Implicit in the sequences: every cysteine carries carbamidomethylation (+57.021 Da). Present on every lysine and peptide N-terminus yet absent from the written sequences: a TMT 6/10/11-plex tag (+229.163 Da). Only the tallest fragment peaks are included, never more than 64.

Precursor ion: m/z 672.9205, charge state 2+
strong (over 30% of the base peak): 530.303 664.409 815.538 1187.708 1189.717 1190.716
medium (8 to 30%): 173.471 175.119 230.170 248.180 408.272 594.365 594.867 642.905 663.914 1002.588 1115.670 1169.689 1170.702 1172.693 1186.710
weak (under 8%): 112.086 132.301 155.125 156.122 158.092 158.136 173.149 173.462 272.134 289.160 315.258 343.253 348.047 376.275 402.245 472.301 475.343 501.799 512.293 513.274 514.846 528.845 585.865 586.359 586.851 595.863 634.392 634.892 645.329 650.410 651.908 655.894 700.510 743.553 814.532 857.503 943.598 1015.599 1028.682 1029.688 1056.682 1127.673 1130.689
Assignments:
  175.119 y1 +R
  289.160 y2 +N
  402.245 y3 +I
  530.303 y4 +Q
  645.329 y5 +D
  1002.588 y6 +K
  501.799 y6^2
  343.253 b1 +L
  700.510 b2 +K
  815.538 b3 +D
  943.598 b4 +Q
  472.301 b4^2
  1056.682 b5 +I
  528.845 b5^2
  585.865 b6^2 +N
  158.092 y1-NH3
  272.134 y2-NH3
  512.293 y4-H2O
  513.274 y4-NH3
  315.258 a1
  1028.682 a5
  663.914 precursor-H2O^2
  664.409 precursor-NH3^2
  112.086 immonium R-NH3
  230.170 tag ion
  1029.688 a5 iso1
Best match: LKDQINR, probability 0.99
Mods: only the fixed ones | Theoretical neutral mass: 1343.8291 Da | Share of listed intensity explained: 47% | Bonds covered: 6 of 6 | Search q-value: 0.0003 | Protein: Phosphoribosylformylglycinamidine synthase (CTHT_0031290, G0S4K1) | Position in protein: 20-26 | Neutral mass: 1343.826 Da | Stretches of unproven order: none

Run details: Origin (species): Thermochaetoides thermophila. Recorded for this sample: strain: CGMCC 3.17990; material: mycelium; medium: CCM medium; time: 3 days growth; temperature: 30, 50 and 55 °C mixed in one TMT set; fraction: 1. The proteins had been digested by trypsin. Fragment spectra were generated by HCD and measured on Q Exactive Plus.